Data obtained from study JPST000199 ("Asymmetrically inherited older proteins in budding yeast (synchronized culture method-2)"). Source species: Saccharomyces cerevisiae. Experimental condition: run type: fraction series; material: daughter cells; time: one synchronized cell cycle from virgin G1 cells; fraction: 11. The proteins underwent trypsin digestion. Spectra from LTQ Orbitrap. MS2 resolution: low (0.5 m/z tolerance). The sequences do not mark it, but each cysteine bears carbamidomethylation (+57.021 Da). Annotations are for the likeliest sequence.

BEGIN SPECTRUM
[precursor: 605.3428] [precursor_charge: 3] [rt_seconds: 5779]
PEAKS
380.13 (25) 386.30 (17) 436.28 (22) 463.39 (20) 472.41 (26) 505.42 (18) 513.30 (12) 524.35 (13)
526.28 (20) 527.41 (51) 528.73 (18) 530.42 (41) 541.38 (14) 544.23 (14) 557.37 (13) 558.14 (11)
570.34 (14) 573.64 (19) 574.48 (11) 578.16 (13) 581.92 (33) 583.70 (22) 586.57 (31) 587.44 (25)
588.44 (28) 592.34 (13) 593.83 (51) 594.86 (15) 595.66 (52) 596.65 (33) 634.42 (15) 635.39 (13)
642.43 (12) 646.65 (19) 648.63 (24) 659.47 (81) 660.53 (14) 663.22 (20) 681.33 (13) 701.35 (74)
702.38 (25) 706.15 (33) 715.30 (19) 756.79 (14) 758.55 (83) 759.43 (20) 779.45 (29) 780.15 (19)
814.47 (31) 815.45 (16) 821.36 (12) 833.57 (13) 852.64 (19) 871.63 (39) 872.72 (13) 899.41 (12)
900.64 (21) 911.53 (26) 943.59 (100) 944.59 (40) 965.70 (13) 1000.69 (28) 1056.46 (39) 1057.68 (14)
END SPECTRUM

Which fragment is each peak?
{"530.42": "y4", "659.47": "y5", "758.55": "y6", "871.63": "y7", "436.28": "y7(2+)", "1000.69": "y8", "557.37": "y9(2+)", "715.30": "y12(2+)", "386.30": "b3", "588.44": "b5", "701.35": "b6", "814.47": "b7", "943.59": "b8", "472.41": "b8(2+)", "756.79": "b13(2+)", "642.43": "y5-NH3", "570.34": "b5-H2O", "660.53": "y5 isotope", "702.38": "b6 isotope", "759.43": "y6 isotope", "815.45": "b7 isotope", "872.72": "y7 isotope", "944.59": "b8 isotope"}

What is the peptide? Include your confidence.
RNDTTLLEIVENLKR 99%

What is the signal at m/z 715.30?
The ion y12(2+) gives the peak at m/z 715.30; it corresponds to the last 12 residues (TTLLEIVENLKR), charge 2+.